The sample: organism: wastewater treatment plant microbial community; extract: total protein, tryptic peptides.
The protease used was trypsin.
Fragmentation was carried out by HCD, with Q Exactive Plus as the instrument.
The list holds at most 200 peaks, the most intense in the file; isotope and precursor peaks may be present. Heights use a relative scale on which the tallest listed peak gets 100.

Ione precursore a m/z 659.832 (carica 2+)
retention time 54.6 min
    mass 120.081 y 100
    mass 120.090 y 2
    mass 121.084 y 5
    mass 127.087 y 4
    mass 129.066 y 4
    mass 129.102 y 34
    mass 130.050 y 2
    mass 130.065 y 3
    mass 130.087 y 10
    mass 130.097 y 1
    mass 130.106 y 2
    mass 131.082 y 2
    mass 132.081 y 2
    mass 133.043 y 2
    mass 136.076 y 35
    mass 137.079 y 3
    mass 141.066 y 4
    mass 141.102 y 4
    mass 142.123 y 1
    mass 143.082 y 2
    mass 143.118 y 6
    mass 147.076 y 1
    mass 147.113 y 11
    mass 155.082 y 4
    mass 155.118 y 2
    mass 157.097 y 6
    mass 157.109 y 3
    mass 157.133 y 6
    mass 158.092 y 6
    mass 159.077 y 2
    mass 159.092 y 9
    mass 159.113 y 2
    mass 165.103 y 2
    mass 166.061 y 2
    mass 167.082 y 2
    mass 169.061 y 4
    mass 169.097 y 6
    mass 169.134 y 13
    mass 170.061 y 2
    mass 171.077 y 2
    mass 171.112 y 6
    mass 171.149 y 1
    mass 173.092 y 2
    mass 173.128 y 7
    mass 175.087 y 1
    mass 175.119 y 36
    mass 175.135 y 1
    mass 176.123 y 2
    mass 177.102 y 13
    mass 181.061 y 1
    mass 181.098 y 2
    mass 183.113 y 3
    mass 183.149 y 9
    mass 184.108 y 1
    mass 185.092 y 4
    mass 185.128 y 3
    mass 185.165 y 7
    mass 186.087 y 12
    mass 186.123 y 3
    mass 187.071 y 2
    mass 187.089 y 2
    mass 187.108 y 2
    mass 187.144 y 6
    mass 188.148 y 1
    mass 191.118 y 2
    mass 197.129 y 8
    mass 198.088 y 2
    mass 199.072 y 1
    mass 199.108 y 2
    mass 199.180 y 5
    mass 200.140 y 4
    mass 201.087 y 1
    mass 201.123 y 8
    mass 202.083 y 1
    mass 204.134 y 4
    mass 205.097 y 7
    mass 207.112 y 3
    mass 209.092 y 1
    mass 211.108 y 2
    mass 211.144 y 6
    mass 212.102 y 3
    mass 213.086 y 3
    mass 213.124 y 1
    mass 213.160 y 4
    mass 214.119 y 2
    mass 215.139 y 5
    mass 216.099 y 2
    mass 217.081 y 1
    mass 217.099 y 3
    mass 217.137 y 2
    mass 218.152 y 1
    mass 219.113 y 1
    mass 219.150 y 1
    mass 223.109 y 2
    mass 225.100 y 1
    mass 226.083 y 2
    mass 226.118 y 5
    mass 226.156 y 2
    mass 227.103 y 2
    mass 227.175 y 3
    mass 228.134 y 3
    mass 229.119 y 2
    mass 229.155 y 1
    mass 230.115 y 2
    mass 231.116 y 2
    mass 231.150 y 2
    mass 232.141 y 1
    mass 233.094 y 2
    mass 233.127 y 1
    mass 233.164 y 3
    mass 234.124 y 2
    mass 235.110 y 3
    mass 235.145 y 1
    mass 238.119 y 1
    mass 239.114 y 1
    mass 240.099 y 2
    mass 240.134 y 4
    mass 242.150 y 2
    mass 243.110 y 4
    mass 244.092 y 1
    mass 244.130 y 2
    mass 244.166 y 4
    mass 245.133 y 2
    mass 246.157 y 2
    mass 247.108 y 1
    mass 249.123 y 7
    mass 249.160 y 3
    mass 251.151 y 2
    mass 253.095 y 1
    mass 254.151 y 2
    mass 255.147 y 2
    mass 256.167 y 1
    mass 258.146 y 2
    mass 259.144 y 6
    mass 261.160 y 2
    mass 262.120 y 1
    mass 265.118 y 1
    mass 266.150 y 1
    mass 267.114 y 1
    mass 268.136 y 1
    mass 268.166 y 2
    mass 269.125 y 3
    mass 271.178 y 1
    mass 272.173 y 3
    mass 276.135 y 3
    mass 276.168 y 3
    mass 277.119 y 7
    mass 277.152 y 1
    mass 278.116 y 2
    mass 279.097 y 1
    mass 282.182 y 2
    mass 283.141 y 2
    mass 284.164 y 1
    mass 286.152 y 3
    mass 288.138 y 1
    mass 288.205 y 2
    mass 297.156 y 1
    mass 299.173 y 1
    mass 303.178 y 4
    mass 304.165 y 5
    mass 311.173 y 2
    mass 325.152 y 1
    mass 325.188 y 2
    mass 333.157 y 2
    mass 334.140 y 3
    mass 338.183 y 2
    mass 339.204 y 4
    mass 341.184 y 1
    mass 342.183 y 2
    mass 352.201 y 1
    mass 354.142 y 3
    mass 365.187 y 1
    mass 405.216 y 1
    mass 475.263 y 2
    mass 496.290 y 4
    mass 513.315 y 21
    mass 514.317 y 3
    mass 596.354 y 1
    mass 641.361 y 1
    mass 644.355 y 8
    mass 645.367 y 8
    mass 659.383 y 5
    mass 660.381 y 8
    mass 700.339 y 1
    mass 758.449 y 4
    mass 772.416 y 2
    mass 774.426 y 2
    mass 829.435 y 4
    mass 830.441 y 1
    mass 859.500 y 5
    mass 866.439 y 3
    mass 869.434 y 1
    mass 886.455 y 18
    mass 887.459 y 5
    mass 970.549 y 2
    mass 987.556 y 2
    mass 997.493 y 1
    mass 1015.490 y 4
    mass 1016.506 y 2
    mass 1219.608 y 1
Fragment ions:
175.119: y1
303.178: y2
513.315: y4
644.355: y5
772.416: y6
829.435: y7
886.455: y8
1015.490: y9
157.097: b2
304.165: b3
157.109: y1-H2O
158.092: y1-NH3
496.290: y4-NH3
869.434: y8-NH3
997.493: y9-H2O
286.152: b3-H2O
129.102: a2
276.168: a3
226.083: internal EGG-H2O
243.110: internal GGQ
244.092: internal EGG
334.140: internal GFE
339.204: internal PLQ
342.183: internal MPL
120.081: imm. F
121.084: imm. F isotope
176.123: y1 isotope
514.317: y4 isotope
830.441: y7 isotope
887.459: y8 isotope
Best hit: VGFEGGQMPLQR
Chance of being right: 98%
Mods: none | Molecular formula: C57H91N17O17S | Cleavages seen: 9 of 11 | Order not shown by the fragments: V1-G2, P9-L10